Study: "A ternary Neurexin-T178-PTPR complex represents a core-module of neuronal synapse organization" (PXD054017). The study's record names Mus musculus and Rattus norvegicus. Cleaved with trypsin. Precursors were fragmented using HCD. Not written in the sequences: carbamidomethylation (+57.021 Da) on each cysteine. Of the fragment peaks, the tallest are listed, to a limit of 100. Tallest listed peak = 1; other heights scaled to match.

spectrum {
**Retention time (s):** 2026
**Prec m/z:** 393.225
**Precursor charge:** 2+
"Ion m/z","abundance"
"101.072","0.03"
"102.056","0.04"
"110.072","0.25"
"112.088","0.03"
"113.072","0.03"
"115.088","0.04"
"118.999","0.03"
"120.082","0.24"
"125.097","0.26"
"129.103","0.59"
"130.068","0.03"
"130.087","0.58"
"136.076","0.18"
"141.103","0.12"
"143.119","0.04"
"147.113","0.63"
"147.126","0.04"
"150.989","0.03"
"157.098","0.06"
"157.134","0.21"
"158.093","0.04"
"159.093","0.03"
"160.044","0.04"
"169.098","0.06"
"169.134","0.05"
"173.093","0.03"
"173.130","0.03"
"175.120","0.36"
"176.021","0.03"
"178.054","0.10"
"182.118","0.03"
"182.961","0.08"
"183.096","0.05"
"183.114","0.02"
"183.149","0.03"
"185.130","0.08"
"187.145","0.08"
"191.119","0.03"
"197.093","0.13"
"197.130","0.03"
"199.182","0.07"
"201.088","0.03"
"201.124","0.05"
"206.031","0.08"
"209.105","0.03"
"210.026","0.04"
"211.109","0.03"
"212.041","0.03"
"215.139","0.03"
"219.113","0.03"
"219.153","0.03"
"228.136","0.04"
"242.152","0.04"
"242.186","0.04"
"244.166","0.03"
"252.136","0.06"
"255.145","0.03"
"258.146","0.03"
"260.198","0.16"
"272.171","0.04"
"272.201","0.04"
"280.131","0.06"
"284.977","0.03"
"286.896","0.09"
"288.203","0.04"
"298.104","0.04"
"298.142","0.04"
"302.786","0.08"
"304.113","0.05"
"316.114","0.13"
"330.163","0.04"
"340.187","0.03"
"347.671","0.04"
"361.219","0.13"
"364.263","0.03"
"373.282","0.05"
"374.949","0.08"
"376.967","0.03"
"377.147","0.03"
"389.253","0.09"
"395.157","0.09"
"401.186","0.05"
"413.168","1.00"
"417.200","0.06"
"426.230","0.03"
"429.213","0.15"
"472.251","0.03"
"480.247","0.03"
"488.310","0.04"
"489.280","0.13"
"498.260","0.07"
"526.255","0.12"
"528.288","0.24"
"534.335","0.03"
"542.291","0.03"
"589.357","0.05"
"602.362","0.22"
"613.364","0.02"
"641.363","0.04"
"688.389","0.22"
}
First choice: [Acetyl]-PGTDLLK
Assignment confidence: near certain, 98%
Alternatives: none found
Calculated mass: 784.4331 Da
Bond coverage: 5 of 6
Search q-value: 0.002
Protein: Sphingosine-1-phosphate lyase 1 (Sgpl1, Q8R0X7)
Organism: Mus musculus
Order taken from the database: P1-G2
Matched peaks:
- y1, 147.11
- y2, 260.20
- y3, 373.28
- y4, 488.31
- y5, 589.36
- b2, 197.09
- b3, 298.14
- b4, 413.17
- b5, 526.26
- y1-H2O, 129.10
- y1-NH3, 130.09
- y2-H2O, 242.19
- b3-H2O, 280.13
- b4-H2O, 395.16
- a2, 169.10
- a5, 498.26